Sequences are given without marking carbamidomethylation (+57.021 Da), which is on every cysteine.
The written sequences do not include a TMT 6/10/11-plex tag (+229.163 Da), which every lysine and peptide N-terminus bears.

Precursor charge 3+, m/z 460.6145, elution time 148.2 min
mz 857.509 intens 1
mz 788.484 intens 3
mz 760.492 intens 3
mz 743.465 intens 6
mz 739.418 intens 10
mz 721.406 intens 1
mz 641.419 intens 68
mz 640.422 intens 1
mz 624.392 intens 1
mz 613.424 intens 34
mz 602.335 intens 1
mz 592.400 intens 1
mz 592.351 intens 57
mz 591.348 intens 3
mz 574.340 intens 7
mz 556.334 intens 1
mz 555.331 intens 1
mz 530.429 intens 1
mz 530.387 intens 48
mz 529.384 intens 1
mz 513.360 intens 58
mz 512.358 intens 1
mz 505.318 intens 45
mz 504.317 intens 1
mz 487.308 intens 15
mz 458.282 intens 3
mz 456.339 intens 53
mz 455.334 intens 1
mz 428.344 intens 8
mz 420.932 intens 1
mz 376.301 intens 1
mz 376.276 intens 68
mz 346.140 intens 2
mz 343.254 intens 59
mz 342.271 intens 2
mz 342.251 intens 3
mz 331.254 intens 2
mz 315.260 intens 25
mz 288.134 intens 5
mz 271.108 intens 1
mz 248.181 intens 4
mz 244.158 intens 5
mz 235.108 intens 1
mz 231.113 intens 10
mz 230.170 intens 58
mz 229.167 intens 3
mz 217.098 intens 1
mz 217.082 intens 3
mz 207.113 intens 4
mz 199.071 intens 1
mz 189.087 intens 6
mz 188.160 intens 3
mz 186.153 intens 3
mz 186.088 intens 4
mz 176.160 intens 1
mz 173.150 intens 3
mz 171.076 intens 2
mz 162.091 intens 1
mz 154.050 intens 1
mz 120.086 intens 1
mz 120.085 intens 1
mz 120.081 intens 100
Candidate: LLGQFSEK
Chance of being right: 0.99
Not ruled out: -
Mods: only the fixed ones
Elemental formula: C58[13C]8H108N12[15N]2O17
Intensity explained: 85%
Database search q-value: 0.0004
Precursor neutral mass: 1378.822 Da
Residues the ladder does not order: none
Matched peaks:
376.276 → y1
505.318 → y2
592.351 → y3
739.418 → y4
343.254 → b1
456.339 → b2
513.360 → b3
641.419 → b4
788.484 → b5
487.308 → y2-H2O
244.158 → y2-H2O++
574.340 → y3-H2O
721.406 → y4-H2O
624.392 → b4-NH3
857.509 → b6-H2O
315.260 → a1
428.344 → a2
613.424 → a4
760.492 → a5
186.088 → int GQ
189.087 → int SE-CO
199.071 → int SE-H2O
207.113 → int FS-CO
217.082 → int SE
217.098 → int FS-H2O
235.108 → int FS
120.081 → F immonium
230.170 → tag ion

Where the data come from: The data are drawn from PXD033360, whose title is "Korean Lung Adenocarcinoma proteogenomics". Species sampled: Homo sapiens. Recorded for this sample: material: lung tissue; clinical group: never-smoker lung adenocarcinoma without EGFR or ALK alteration; extract: tryptic peptides, high-pH reversed-phase fraction, global proteome; fraction: 20. Enzyme used for proteolysis: trypsin. Recorded with HCD fragmentation (instrument: Q Exactive).